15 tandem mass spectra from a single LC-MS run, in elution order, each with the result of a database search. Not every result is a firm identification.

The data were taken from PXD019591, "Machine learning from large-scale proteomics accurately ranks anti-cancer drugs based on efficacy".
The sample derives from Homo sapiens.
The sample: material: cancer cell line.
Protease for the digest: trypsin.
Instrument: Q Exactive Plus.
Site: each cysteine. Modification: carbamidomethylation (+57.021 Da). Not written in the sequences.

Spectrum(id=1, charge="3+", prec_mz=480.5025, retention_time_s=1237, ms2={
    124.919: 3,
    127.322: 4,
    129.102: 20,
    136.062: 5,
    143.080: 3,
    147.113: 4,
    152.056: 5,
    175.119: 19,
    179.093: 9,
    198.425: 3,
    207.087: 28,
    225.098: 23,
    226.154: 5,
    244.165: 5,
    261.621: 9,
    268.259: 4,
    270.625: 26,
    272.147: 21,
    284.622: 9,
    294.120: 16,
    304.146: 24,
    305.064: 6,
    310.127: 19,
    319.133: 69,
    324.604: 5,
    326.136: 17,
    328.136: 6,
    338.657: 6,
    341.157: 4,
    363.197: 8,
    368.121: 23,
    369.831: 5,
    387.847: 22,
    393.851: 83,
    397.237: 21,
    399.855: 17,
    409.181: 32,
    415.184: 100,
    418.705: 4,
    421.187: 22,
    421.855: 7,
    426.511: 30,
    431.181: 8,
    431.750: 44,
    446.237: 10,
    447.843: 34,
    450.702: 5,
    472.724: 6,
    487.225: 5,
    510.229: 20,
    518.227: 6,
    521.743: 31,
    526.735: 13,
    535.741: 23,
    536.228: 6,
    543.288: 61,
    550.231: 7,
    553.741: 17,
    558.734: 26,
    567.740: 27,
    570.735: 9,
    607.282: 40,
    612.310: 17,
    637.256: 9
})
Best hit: HS[Phospho]HSHS[Phospho]PM[Oxidation]STR - leaning; alternatively HSHS[Phospho]HS[Phospho]PM[Oxidation]STR - doubtful
Taxon: Homo sapiens
Fragment annotation (top candidate): {"y1+": 175.119, "b2-H3PO4+": 207.087, "y5-CH4SO++": 272.147, "b5-H3PO4++": 284.622, "y5++": 304.146, "b2+": 305.064, "b5-H2O++": 324.604, "y6-H3PO4++": 338.657, "y3+": 363.197, "b6-H3PO4++": 368.121, "b4-H3PO4+": 431.181, "y4-CH4SO+": 446.237, "prec-H3PO4+++": 447.843, "y8-H3PO4++": 450.702, "y4+": 510.229, "y5-CH4SO+": 543.288, "y5+": 607.282}

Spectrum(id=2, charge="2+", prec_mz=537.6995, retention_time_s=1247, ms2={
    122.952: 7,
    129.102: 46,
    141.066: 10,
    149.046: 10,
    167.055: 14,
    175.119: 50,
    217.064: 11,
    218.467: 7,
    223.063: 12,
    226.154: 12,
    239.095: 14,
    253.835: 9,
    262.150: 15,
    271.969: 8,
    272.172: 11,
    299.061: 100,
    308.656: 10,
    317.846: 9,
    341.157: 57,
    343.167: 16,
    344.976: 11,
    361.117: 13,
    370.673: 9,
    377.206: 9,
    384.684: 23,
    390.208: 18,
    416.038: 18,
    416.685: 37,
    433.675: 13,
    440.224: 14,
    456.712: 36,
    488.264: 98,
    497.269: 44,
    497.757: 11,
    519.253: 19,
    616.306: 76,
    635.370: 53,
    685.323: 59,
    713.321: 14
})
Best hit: SGM[Oxidation]S[Phospho]PEQSR - confident
Theoretical neutral mass: 1073.3849 Da
Taxon: Homo sapiens
Fragment annotation: {"y1+": 175.119, "y2+": 262.150, "y5++": 308.656, "y6-H3PO4++": 343.167, "b4-H3PO4+": 361.117, "y3+": 390.208, "y7-H3PO4++": 416.685, "y4+": 519.253, "y5+": 616.306, "y6-H3PO4+": 685.323}

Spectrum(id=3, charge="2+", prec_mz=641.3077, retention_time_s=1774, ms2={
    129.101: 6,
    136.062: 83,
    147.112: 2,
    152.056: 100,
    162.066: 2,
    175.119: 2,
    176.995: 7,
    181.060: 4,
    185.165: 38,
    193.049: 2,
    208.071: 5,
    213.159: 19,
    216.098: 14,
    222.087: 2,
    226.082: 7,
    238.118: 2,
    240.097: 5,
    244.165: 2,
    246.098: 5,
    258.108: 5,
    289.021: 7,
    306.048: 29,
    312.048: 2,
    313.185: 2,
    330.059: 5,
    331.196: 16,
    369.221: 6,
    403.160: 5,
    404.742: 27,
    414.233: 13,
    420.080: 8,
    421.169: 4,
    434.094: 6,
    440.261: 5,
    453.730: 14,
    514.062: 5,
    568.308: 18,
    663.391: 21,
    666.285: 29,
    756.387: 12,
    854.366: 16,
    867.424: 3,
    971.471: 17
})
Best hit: VLSQSTPGT[Phospho]PSK - confident
Theoretical neutral mass: 1280.6013 Da
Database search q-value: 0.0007
Taxon: Homo sapiens
Fragment annotation: {"y1-H2O+": 129.101, "y1+": 147.112, "a2+": 185.165, "b2+": 213.159, "y3-H2O+": 313.185, "y3+": 331.196, "y4-H3PO4+": 414.233, "y6-H3PO4+": 568.308, "y6+": 666.285, "y8-H3PO4+": 756.387, "y8+": 854.366, "y10-H3PO4+": 971.471}

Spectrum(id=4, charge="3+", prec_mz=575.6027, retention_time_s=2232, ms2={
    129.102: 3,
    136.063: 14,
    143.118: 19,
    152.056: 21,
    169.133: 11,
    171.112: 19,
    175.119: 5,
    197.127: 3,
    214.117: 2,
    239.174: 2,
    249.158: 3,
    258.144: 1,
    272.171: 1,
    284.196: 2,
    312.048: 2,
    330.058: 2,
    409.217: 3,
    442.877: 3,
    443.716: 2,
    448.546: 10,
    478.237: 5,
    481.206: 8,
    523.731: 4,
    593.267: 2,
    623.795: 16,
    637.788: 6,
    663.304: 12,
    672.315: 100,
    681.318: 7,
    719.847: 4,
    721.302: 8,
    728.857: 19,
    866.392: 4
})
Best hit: AVLPVTCHRDS[Phospho]FSR - fairly confident; alternatively AVLPVTCHRDSFS[Phospho]R - doubtful
Theoretical neutral mass: 1723.7865 Da
Taxon: Homo sapiens
Fragment annotation (top candidate): {"a2+": 143.118, "internal PV-CO": 169.133, "b2+": 171.112, "y1+": 175.119, "internal PV": 197.127, "b3+": 284.196, "y3+": 409.217, "y7-H3PO4++": 443.716, "y4-H3PO4+": 478.237, "y11+++": 481.206, "y8-H3PO4++": 523.731, "y5-H3PO4+": 593.267, "y11-H3PO4++": 672.315, "y11++": 721.302, "y12-H3PO4++": 728.857}

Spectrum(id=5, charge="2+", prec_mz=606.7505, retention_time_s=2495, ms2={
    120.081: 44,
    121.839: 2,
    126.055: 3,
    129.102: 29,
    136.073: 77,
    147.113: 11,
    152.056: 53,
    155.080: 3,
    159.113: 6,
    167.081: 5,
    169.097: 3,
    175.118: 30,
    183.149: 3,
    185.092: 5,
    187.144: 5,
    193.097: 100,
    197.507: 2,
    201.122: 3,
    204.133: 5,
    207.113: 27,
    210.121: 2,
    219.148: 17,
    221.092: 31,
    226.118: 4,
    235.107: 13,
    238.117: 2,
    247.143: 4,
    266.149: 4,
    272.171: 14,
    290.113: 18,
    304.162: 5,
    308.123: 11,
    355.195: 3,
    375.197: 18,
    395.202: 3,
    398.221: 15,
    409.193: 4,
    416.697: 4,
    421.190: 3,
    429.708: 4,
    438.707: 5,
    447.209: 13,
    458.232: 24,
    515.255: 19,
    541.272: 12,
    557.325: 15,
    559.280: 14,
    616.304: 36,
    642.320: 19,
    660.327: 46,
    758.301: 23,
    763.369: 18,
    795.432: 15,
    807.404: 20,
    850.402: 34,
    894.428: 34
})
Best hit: GYSFTTT[Phospho]AER - fairly confident; alternatively GYSFTT[Phospho]TAER - doubtful
Theoretical neutral mass: 1211.4860 Da
Fragment annotation (top candidate): {"imm F": 120.081, "y1+": 175.118, "a2+": 193.097, "internal SF-CO": 207.113, "b2+": 221.092, "internal SF": 235.107, "b3-H2O+": 290.113, "y2+": 304.162, "b3+": 308.123, "y3+": 375.197, "y4-H3PO4+": 458.232, "y5-H3PO4+": 559.280, "y6-H3PO4+": 660.327, "y6+": 758.301, "y7-H3PO4+": 807.404, "y8-H3PO4+": 894.428}

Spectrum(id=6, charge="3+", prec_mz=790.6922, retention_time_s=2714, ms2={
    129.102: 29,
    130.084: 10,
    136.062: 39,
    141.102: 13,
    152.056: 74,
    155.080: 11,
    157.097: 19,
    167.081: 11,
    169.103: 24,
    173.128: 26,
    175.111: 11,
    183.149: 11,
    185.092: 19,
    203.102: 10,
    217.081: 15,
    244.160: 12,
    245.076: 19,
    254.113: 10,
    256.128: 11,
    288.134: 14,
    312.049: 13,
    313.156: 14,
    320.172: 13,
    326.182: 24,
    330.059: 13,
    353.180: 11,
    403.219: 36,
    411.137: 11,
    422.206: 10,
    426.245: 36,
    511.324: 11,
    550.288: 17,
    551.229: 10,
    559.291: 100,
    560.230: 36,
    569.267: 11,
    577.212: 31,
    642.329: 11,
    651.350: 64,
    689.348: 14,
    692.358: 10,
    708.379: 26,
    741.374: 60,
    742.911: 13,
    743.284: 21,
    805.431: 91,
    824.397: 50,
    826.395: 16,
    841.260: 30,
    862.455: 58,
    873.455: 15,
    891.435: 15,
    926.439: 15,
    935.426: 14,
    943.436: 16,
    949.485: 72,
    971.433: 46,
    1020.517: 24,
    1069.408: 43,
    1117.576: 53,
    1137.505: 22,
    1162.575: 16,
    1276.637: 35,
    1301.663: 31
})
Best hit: SRS[Phospho]PS[Phospho]PSPLPSPASGPGPGAPGPR - leaning; alternatively S[Phospho]RSPS[Phospho]PSPLPSPASGPGPGAPGPR - doubtful
Fragment annotation (top candidate): {"internal GP": 155.080, "internal PS-CO": 157.097, "internal PS-H2O": 167.081, "internal PS": 185.092, "internal SPA": 256.128, "y7++": 326.182, "internal PSPA": 353.180, "y9++": 403.219, "b3+": 411.137, "y4+": 426.245, "y13-H2O++": 550.288, "y13++": 559.291, "b5-H3PO4+": 577.212, "y15-H2O++": 642.329, "y7+": 651.350, "y8+": 708.379, "y9+": 805.431, "b7-H2O+": 841.260, "y10+": 862.455, "y11+": 949.485, "b9-H3PO4+": 971.433, "y12+": 1020.517, "b9+": 1069.408, "y13+": 1117.576, "y15+": 1301.663}

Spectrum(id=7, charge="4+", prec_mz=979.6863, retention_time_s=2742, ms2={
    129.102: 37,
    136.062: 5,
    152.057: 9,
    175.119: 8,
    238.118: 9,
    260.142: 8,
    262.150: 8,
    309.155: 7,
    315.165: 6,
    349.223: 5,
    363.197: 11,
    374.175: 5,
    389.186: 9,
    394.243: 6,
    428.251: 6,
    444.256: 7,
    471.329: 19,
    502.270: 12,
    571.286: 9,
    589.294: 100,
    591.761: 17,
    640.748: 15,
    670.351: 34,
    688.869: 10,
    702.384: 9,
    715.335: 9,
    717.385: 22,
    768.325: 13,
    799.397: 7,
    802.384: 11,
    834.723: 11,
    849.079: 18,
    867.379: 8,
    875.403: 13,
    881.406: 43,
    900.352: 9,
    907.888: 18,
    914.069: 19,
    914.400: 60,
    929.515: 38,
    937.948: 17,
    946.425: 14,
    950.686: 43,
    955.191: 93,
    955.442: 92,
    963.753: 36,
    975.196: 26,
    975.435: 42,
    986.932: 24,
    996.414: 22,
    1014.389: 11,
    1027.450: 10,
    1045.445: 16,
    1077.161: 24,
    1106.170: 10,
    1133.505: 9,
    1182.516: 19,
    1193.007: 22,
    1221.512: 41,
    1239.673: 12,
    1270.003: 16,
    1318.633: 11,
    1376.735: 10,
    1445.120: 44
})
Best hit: KMELSLNIPVNHGPQEESCGSSQLHENSGS[Phospho]PETSR - fairly confident
Theoretical neutral mass: 3914.7201 Da
Taxon: Homo sapiens
Fragment annotation: {"y1+": 175.119, "b2+": 260.142, "y2+": 262.150, "internal SLN": 315.165, "y3+": 363.197, "internal MEL": 374.175, "b3+": 389.186, "internal LSLN": 428.251, "b4+": 502.270, "b5-H2O+": 571.286, "b5+": 589.294, "y11-H3PO4++": 591.761, "y11++": 640.748, "b12++": 688.869, "b6+": 702.384, "y7-H3PO4+": 715.335, "b13++": 717.385, "b7-NH3+": 799.397, "y8+": 900.352, "y17-H3PO4++": 907.888, "b8+": 929.515, "prec-H3PO4++++": 955.191, "prec-H3PO4++++ isotope": 955.442, "prec-H2O++++": 975.196, "prec-NH3++++": 975.435, "y27+++": 996.414, "y9+": 1014.389, "y10-H3PO4+": 1045.445, "y11-H3PO4+": 1182.516, "y22-H3PO4++": 1193.007, "y23-H3PO4++": 1221.512, "b11+": 1239.673, "b24++": 1318.633, "b12+": 1376.735, "y27-H3PO4++": 1445.120}

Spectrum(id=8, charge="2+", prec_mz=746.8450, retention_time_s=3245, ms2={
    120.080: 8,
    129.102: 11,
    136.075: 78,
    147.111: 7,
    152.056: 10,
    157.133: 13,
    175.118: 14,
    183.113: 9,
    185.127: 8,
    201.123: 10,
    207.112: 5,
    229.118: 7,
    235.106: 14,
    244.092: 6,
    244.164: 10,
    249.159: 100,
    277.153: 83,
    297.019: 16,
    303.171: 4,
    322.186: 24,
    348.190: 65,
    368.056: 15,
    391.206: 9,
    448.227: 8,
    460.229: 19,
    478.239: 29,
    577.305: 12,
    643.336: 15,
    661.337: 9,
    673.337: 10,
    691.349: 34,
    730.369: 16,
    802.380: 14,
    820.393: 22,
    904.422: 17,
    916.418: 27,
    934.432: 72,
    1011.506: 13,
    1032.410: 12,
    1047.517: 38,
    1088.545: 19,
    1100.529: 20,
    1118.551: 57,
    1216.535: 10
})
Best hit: IYALNENVSS[Phospho]FR - fairly confident; alternatively IYALNENVS[Phospho]SFR - doubtful
Theoretical neutral mass: 1491.6759 Da
Taxon: Homo sapiens
Fragment annotation (top candidate): {"imm F": 120.080, "imm Y": 136.075, "internal AL-CO": 157.133, "y1+": 175.118, "internal AL": 185.127, "internal YA-CO": 207.112, "internal YA": 235.106, "internal NE": 244.092, "a2+": 249.159, "b2+": 277.153, "y2+": 322.186, "b3+": 348.190, "y3-H3PO4+": 391.206, "y4-H3PO4+": 478.239, "y5-H3PO4+": 577.305, "y6-H3PO4+": 691.349, "y7-H3PO4+": 820.393, "y8-H3PO4+": 934.432, "y8+": 1032.410, "y9-H3PO4+": 1047.517, "y10-H3PO4+": 1118.551, "y10+": 1216.535}

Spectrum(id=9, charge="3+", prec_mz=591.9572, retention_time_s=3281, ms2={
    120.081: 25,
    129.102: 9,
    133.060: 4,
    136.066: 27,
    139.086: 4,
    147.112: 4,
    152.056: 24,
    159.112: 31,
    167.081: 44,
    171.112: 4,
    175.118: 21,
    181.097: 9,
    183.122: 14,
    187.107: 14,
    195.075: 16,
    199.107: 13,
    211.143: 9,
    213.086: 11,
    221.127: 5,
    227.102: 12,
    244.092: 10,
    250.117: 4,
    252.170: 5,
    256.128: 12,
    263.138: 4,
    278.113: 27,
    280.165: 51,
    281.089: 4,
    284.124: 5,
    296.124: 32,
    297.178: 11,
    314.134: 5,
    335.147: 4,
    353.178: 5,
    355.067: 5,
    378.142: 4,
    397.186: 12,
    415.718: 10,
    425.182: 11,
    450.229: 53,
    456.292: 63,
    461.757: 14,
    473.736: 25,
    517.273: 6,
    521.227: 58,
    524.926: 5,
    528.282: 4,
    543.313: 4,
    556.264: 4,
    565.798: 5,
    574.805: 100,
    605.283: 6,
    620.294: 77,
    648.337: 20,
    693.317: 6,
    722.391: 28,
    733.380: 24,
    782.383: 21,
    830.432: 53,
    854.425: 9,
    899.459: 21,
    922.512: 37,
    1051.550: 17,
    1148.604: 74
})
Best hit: LS[Phospho]PTFPESIEHPLAR - confident
Theoretical neutral mass: 1772.8499 Da
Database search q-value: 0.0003
Taxon: Homo sapiens
Fragment annotation: {"imm F": 120.081, "y1+": 175.118, "b3-H3PO4+": 280.165, "b2+": 281.089, "internal PES-H2O": 296.124, "y5++": 297.178, "internal PES": 314.134, "b3+": 378.142, "y4+": 456.292, "y8++": 461.757, "y9-H2O++": 517.273, "b5-H3PO4+": 528.282, "y10-H2O++": 565.798, "y10++": 574.805, "y11++": 648.337, "internal PESIEH": 693.317, "y6+": 722.391, "y8+": 922.512, "y9+": 1051.550, "y10+": 1148.604}

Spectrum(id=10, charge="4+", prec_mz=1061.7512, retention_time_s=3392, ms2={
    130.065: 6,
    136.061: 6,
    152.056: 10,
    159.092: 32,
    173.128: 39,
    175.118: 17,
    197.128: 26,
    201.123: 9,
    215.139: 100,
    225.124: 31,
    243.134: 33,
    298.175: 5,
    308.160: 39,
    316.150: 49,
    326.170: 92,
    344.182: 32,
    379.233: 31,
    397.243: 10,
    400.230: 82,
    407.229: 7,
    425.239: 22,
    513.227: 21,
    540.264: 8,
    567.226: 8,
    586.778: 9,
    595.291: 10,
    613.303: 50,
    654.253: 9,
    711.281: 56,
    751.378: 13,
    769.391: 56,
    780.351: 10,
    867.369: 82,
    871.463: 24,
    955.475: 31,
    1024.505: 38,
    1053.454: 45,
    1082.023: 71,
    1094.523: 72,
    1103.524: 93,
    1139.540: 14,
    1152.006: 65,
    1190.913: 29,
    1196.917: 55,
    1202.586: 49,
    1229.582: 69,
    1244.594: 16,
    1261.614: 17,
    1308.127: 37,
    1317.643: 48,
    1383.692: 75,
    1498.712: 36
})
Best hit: ELTVDPTAAGDVRPIMHHPPNQIDDLETQWGVGSS[Phospho]PQR - leaning; alternatively ELTVDPTAAGDVRPIMHHPPNQIDDLETQWGVGS[Phospho]SPQR - doubtful
Taxon: Homo sapiens
Fragment annotation (top candidate): {"imm W": 159.092, "internal TV-CO": 173.128, "y1+": 175.118, "internal TV": 201.123, "a2+": 215.139, "b2-H2O+": 225.124, "b2+": 243.134, "internal TVD": 316.150, "b3-H2O+": 326.170, "b3+": 344.182, "y3+": 400.230, "b4-H2O+": 425.239, "internal PTAAGD": 513.227, "b5-H2O+": 540.264, "y4+": 567.226, "y6-H3PO4+": 613.303, "y5+": 654.253, "y6+": 711.281, "y8-H3PO4+": 769.391, "y8+": 867.369, "b10+": 955.475, "y9+": 1053.454, "y20-H3PO4++": 1103.524, "y33+++": 1229.582}

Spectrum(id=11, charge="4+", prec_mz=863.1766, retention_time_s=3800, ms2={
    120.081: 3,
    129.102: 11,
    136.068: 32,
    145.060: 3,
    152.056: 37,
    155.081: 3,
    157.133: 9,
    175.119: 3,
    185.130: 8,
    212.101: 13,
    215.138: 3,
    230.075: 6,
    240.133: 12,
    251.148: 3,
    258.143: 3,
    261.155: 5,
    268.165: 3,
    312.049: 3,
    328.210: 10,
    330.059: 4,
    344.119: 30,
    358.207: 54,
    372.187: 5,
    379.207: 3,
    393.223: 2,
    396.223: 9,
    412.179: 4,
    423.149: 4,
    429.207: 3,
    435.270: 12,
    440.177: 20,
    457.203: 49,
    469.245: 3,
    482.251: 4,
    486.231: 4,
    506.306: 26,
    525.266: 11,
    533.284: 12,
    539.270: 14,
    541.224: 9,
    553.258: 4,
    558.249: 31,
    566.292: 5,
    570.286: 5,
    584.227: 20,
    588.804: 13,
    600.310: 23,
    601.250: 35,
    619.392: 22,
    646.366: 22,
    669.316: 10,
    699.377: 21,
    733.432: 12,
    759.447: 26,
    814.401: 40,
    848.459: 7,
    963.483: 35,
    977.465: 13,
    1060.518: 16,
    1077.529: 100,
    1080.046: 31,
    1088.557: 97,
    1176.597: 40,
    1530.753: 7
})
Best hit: AIIHAINDDNVPGLQHLLGSLS[Phospho]NYDVNQPNK - tentative; alternatively AIIHAINDDNVPGLQHLLGS[Phospho]LSNYDVNQPNK - tentative
Taxon: Homo sapiens
Fragment annotation (top candidate): {"y1-H2O+": 129.102, "internal GS": 145.060, "internal PG": 155.081, "a2+": 157.133, "b2+": 185.130, "internal PN": 212.101, "internal ND": 230.075, "internal LGS-H2O": 240.133, "internal IH": 251.148, "internal LGS": 258.143, "y2+": 261.155, "internal PGL": 268.165, "y3+": 358.207, "internal LQH": 379.207, "internal PGLQ": 396.223, "b4+": 435.270, "internal DVNQ": 457.203, "y4-NH3+": 469.245, "b9++": 482.251, "b5+": 506.306, "internal PGLQH": 533.284, "b10++": 539.270, "b11++": 588.804, "y5+": 600.310, "b6+": 619.392, "internal PGLQHL": 646.366, "y6+": 699.377, "b7+": 733.432, "y7+": 814.401, "b8+": 848.459, "b9+": 963.483, "y8+": 977.465, "y18++": 1060.518, "b10+": 1077.529, "y20-H3PO4++": 1088.557, "b11+": 1176.597, "y14-H3PO4+": 1530.753}

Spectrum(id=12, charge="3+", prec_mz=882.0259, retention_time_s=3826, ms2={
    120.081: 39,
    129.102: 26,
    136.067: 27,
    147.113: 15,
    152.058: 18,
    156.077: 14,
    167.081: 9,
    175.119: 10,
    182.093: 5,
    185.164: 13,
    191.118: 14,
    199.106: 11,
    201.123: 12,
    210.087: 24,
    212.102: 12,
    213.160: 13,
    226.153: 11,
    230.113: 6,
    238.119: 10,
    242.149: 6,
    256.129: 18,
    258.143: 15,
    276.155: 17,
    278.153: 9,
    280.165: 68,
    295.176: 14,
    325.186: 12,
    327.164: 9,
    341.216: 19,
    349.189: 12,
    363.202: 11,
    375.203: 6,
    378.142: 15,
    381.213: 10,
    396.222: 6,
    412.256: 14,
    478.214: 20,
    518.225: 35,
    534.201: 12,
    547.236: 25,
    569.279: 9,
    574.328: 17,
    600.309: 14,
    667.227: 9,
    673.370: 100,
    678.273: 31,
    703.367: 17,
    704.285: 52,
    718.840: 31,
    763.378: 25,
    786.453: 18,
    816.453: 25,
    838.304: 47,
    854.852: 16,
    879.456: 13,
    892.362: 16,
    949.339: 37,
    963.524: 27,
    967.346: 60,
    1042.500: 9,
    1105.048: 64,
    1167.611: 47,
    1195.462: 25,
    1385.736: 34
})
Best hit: VLQAMGYPTGFDADIECMS[Phospho]SDEK - fairly confident
Theoretical neutral mass: 2643.0580 Da
Taxon: Homo sapiens
Fragment annotation: {"imm F": 120.081, "y1-H2O+": 129.102, "y1+": 147.113, "a2+": 185.164, "b2+": 213.160, "internal PTG-H2O": 238.119, "internal PTG": 256.129, "y2-H2O+": 258.143, "y2+": 276.155, "b3+": 341.216, "b4+": 412.256, "y4+": 478.214, "internal PTGFD": 518.225, "internal IECM": 534.201, "y5-H3PO4+": 547.236, "y6-H3PO4+": 678.273, "b7+": 763.378, "y7-H3PO4+": 838.304, "y16-H3PO4++": 892.362, "y8-H3PO4+": 967.346, "y10-H3PO4+": 1195.462}

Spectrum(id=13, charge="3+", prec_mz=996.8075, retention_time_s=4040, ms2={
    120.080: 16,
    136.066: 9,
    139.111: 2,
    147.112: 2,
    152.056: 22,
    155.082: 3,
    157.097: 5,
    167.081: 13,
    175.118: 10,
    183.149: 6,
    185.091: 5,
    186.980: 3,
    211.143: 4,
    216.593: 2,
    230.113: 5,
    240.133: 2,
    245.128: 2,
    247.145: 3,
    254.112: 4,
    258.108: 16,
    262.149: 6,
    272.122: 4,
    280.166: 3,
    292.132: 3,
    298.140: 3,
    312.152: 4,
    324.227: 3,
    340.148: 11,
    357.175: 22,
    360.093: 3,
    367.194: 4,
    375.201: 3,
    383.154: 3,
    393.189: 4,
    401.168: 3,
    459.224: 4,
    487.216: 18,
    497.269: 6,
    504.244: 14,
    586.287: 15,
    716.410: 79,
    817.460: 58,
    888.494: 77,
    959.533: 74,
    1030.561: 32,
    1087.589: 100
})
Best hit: QEVFVYS[Phospho]PSPSSESPSLGAAATPIIMSR - tentative; alternatively QEVFVYSPSPSSES[Phospho]PSLGAAATPIIMSR - doubtful; alternatively QEVFVYSPS[Phospho]PSSESPSLGAAATPIIMSR - doubtful; alternatively QEVFVY[Phospho]SPSPSSESPSLGAAATPIIMSR - doubtful
Fragment annotation (top candidate): {"imm F": 120.080, "internal PS-CO": 157.097, "internal PS-H2O": 167.081, "y1+": 175.118, "internal PI-CO": 183.149, "internal PS": 185.091, "internal PI": 211.143, "a2+": 230.113, "internal VF": 247.145, "internal SPS-H2O": 254.112, "b2+": 258.108, "y2+": 262.149, "internal SPS": 272.122, "internal PII": 324.227, "b3-NH3+": 340.148, "b3+": 357.175, "y3+": 393.189, "internal PSSE": 401.168, "b4-NH3+": 487.216, "internal PSLGAA": 497.269, "b4+": 504.244, "b5-NH3+": 586.287, "y6+": 716.410, "y7+": 817.460, "y8+": 888.494, "y9+": 959.533, "y10+": 1030.561, "y11+": 1087.589}

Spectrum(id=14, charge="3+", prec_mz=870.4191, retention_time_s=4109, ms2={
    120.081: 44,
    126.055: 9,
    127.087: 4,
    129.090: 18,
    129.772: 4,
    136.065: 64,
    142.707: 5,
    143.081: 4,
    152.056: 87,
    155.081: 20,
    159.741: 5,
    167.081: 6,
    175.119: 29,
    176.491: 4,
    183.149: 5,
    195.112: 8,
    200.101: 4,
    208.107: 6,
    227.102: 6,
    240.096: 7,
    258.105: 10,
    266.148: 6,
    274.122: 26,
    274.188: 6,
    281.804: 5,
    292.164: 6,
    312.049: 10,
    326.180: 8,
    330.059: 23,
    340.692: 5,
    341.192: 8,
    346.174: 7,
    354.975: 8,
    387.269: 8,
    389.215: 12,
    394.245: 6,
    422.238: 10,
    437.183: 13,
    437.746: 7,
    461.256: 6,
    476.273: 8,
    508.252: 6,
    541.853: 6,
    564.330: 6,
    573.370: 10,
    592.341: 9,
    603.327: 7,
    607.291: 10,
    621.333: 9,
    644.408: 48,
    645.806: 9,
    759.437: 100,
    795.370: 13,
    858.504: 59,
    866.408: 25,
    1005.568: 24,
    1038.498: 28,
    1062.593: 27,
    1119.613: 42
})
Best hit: AGAPGPGLGLCSSS[Phospho]PTGGFVDASVLVR - leaning; alternatively AGAPGPGLGLCSS[Phospho]SPTGGFVDASVLVR - doubtful
Taxon: Homo sapiens
Fragment annotation (top candidate): {"imm F": 120.081, "internal PG-CO": 127.087, "internal PG": 155.081, "y1+": 175.119, "b3+": 200.101, "internal LC": 274.122, "y2+": 274.188, "y3+": 387.269, "internal PGPGL": 422.238, "b7+": 508.252, "y5+": 573.370, "b8-H2O+": 603.327, "b8+": 621.333, "y6+": 644.408, "y7+": 759.437, "y8+": 858.504, "y9+": 1005.568, "b12+": 1038.498, "y10+": 1062.593, "y11+": 1119.613}

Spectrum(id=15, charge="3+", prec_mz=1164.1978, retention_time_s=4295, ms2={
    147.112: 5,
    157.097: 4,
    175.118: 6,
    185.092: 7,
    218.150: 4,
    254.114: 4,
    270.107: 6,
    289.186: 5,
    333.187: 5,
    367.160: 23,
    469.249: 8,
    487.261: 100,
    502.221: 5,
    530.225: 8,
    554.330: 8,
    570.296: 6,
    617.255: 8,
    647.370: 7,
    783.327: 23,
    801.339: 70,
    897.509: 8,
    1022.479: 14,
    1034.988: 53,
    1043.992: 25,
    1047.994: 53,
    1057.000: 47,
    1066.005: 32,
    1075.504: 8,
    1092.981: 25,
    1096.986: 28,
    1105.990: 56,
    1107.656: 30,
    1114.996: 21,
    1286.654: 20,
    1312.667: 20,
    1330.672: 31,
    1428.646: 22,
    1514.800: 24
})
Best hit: SPS[Phospho]PSQYSMVSDAETESIFMEPIHLSSAIAAK - doubtful; alternatively S[Phospho]PSPSQYSMVSDAETESIFMEPIHLSSAIAAK - doubtful; alternatively SPSPSQY[Phospho]SMVSDAETESIFMEPIHLSSAIAAK - doubtful; alternatively SPSPSQYSMVS[Phospho]DAETESIFMEPIHLSSAIAAK - doubtful
Fragment annotation (top candidate): {"y1+": 147.112, "a2+": 157.097, "b2+": 185.092, "y2+": 218.150, "b3-H3PO4+": 254.114, "y3+": 289.186, "y11++": 554.330, "y7+": 647.370, "y9+": 897.509, "y11+": 1107.656, "y14+": 1514.800}